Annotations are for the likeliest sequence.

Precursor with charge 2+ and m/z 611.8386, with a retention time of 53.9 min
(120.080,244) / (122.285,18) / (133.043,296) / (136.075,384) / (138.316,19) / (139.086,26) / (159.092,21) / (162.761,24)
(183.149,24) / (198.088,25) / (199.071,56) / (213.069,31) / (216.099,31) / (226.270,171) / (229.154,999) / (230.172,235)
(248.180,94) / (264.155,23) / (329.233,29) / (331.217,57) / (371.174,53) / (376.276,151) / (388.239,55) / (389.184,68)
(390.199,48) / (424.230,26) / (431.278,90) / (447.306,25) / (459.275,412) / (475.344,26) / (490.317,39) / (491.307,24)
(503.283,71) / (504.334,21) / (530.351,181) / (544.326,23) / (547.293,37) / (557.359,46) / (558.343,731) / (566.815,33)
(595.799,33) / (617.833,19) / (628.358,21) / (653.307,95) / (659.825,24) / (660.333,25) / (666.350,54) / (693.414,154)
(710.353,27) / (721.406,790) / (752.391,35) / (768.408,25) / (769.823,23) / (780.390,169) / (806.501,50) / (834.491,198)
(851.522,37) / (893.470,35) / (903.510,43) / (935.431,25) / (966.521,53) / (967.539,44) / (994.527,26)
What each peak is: 133.043 (imm C(cam)) | 136.075 (imm Y) | 229.154 (y2+) | 230.172 (whole tag) | 331.217 (b1+) | 371.174 (y3-H2O+) | 388.239 (b2+) | 389.184 (y3+) | 431.278 (a3+) | 459.275 (b3+) | 530.351 (a4+) | 558.343 (b4+) | 693.414 (a5+) | 721.406 (b5+) | 806.501 (a6+) | 834.491 (b6+) | 966.521 (a7+) | 994.527 (b7+)
Peptide: [TMT6plex]-TGAVYLC[Carbamidomethyl]PL
Probability: 0.99
Elemental formula: C53[13C]4H92N11[15N]O15S; Monoisotopic mass: 1221.6630 Da; Intensity explained: 69%; Backbone bonds with an ion: 7 of 8; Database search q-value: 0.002; Protein match: Integrin alpha-3 (ITGA3, P26006); Neutral mass: 1221.663 Da; Order taken from the database: P8-L9

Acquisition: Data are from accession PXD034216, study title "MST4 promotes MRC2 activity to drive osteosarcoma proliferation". Source species: Homo sapiens. Sample conditions: strain: SaOS-2; material: osteosarcoma cells; tmt mix: MST4 overexpression and empty vector control, three replicates each. The enzyme used for digestion was trypsin. Data were collected with HCD fragmentation on Orbitrap Fusion.